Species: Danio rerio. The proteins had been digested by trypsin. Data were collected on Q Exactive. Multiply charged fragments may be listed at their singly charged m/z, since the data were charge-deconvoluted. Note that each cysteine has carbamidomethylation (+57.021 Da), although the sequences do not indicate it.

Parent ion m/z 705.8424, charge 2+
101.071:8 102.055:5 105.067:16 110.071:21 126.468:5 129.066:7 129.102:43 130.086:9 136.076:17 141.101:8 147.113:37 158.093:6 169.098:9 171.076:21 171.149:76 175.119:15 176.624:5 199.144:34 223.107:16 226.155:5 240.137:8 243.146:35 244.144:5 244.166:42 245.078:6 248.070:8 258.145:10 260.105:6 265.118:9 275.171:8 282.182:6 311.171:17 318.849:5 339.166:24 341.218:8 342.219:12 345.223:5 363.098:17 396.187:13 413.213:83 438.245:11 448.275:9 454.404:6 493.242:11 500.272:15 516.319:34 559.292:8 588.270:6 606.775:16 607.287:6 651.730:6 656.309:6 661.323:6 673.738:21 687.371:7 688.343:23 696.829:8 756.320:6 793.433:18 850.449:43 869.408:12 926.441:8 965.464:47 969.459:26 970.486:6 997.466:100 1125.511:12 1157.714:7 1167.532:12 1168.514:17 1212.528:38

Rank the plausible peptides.
VVSCDGGGGALGHPK
Certainty: 99%
Other candidates: none

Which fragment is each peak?
110.071 = immonium H; 129.102 = y1-H2O; 130.086 = y1-NH3; 147.113 = y1; 171.149 = a2; 199.144 = b2; 226.155 = y2-H2O; 244.166 = y2; 363.098 = internal SCD; 438.245 = y4; 606.775 = y13++; 656.309 = y14++; 696.829 = prec-H2O++; 793.433 = y9; 850.449 = y10; 1125.511 = y12; 1167.532 = b13; 1212.528 = y13

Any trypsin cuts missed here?
Count: 0.

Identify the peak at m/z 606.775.
m/z 606.775 is identified as y13++, representing the last 13 residues (SCDGGGGALGHPK), charge 2+.

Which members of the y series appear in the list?
y1, y2, y4, y9, y10, y12, y13 and y14.